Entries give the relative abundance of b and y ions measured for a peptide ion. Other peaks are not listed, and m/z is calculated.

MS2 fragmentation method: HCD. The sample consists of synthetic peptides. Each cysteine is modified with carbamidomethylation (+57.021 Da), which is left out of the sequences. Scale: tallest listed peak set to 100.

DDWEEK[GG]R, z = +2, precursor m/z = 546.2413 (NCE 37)
175.119 23 y1
231.061 9 b2
417.140 3 b3
417.257 32 y2
546.299 94 y3
675.342 100 y4
861.421 33 y5
976.448 2 y6

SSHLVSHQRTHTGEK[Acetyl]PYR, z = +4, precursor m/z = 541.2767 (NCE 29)
175.119 9 y1
218.121 13 y3^2
303.174 6 y4^2
312.130 45 b3
425.214 10 b4
435.235 100 y3
446.730 37 y7^2
515.259 36 y8^2
519.922 26 b14^3
546.941 27 y13^3
576.624 32 b15^3
579.964 71 y14^3
605.341 25 y4
611.315 11 b6
617.659 91 y15^3
635.824 36 b11^2
663.345 70 y16^3
707.863 26 y11^2
734.383 12 y5
776.392 22 y12^2
779.379 14 b14^2
791.405 33 y6
819.908 30 y13^2
869.443 8 y14^2

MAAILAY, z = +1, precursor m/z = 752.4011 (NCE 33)
182.081 10 y1
203.085 5 b2
253.118 8 y2
274.122 75 b3
366.202 9 y3
387.206 100 b4
479.286 5 y4
500.290 51 b5
571.327 42 b6

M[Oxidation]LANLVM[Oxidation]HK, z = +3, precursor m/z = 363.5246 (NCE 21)
147.113 8 y1
216.107 21 y3^2
261.127 9 b2
265.641 13 y4^2
284.172 10 y2
322.183 11 y5^2
332.164 5 b3
379.205 23 y6^2
414.723 100 y7^2
431.207 93 y3
446.207 15 b4
471.266 28 y8^2
530.276 37 y4
559.291 22 b5
643.360 9 y5
757.403 8 y6